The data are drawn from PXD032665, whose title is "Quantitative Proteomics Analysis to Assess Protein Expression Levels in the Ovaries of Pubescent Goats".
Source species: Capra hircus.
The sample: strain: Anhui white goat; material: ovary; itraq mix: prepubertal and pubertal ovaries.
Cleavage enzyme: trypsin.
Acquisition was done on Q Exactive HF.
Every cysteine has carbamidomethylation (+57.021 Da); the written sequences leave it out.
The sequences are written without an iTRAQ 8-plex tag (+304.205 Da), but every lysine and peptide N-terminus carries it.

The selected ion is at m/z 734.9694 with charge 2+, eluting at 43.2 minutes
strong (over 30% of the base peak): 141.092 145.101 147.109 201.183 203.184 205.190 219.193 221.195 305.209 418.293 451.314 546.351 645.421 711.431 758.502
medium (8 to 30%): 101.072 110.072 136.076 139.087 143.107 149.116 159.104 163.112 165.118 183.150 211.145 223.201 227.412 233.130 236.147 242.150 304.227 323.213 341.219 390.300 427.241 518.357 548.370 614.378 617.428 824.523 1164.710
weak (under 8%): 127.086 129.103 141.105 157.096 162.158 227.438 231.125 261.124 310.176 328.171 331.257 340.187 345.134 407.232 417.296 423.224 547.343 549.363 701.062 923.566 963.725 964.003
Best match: IQVLPYK
Match confidence: firm, 98%
Elemental formula: C56[13C]14H117N15[15N]2O16 | Intensity explained: 47% | Bond coverage: 6 of 6 | Neutral mass: 1467.924 Da | Order taken from the database: none
Assignments:
Imm-Q 101.072
Imm-Y 136.076
LP-CO internal 183.150
LP internal 211.145
PY internal 261.124
cleaved tag 305.209
a1 390.300
b1 418.293
y1 451.314
a2 518.357
b2 546.351
y2 614.378
a3 617.428
b3 645.421
y3 711.431
b4 758.502
y4 824.523